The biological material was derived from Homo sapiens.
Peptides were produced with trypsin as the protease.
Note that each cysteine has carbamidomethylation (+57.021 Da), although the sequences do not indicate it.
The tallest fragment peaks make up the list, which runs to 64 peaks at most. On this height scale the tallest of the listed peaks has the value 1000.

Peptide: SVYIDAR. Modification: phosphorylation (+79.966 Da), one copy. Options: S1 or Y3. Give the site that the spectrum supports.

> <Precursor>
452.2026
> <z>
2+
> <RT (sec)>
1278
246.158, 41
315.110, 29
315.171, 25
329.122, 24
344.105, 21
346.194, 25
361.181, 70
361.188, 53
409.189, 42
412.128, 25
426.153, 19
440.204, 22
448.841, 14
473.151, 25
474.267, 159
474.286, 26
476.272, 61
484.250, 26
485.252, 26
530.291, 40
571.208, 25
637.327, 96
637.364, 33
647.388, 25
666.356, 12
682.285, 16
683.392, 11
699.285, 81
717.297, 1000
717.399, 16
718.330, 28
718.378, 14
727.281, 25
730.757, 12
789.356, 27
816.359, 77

Agreement with y5 at 717.297 and y6 at 816.359 is found for Y3 but not for S1. The modification is assigned to Y3: SVY(+79.97)IDAR.

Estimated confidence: 0.99
Assignments: y2 = 246.158 | y3 = 361.181 | b3-H2O = 412.128 | y4 = 474.267 | y5-H2O = 699.285 | y5 = 717.297 | y6 = 816.359